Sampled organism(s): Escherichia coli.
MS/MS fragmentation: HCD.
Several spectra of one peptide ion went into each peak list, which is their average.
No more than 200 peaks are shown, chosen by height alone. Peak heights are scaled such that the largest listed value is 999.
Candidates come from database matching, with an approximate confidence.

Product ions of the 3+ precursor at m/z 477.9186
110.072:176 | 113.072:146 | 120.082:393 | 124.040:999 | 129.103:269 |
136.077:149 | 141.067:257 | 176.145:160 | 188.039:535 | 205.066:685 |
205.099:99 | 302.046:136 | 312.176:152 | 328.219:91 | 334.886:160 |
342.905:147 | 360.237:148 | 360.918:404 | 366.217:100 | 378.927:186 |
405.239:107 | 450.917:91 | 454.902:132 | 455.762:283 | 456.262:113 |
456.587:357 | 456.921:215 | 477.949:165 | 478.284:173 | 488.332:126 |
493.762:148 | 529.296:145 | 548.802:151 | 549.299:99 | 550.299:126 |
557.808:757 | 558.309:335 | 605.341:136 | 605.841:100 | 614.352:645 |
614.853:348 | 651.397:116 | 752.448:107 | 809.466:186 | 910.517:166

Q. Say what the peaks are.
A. {"120.082": "imm F", "129.103": "y1-H2O", "136.077": "imm Y", "141.067": "b2-CH4SO", "205.066": "b2", "205.099": "internal GF", "360.237": "y3", "405.239": "y7++", "455.762": "y8++", "456.262": "y8++ 13C", "456.587": "precursor-CH4SO+++", "456.921": "precursor-CH4SO+++ 13C", "488.332": "y4", "529.296": "y9++", "548.802": "y10-H2O++", "549.299": "y10-H2O++ 13C", "557.808": "y10++", "558.309": "y10++ 13C", "605.341": "y11-H2O++", "605.841": "y11-H2O++ 13C", "614.352": "y11++", "614.853": "y11++ 13C", "651.397": "y5", "752.448": "y6", "809.466": "y7", "910.517": "y8"}

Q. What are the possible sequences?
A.
#1 GM(+15.99)LGFTGTYKGRK | confident

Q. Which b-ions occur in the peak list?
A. b2.

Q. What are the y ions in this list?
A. y3, y4, y5, y6, y7, y8, y9, y10 and y11.

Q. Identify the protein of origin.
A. Purine nucleoside phosphorylase DeoD-type (deoD, P0ABP8), residues 45 to 57.